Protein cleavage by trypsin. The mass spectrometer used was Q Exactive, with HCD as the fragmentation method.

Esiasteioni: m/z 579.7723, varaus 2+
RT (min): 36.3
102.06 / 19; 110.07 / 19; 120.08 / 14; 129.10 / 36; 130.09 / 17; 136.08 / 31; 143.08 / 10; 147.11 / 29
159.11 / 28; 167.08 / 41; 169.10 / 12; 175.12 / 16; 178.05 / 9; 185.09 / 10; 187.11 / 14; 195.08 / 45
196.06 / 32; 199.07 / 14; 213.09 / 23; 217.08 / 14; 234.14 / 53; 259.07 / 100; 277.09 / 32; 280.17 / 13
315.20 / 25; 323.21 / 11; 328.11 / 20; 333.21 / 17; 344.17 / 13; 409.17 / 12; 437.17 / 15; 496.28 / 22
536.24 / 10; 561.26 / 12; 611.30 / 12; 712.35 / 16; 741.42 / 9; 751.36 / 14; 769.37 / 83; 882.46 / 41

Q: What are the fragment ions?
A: 147.11 y1 +K, 234.14 y2 +S, 333.21 y3 +V, 496.28 y4 +Y, 611.30 y5 +D, 712.35 y6 +T, 769.37 y7 +G, 882.46 y8 +I, 277.09 b2 +EM[Oxidation], 129.10 y1-18, 130.09 y1-17, 315.20 y3-18, 751.36 y7-18, 213.09 b2-64, 259.07 b2-18, 102.06 a1, 159.11 internal VS-28, 169.10 internal VS-18, 187.11 internal VS, 199.07 internal TD-18, 217.08 internal TD, 437.17 internal GTDY, 136.08 Y immonium

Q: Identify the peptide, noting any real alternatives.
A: EM[Oxidation]IGTDYVSK
Reliability: near certain

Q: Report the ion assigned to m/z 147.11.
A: What appears at m/z 147.11 is y1, namely the last residue (K), charge 1+.

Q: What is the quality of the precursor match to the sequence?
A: m/z (calc) = 579.7710; error = +2.2 ppm.

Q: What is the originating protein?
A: Probable ATP-dependent RNA helicase spindle-E (SpnE, L0CPW8), residues 46 to 55.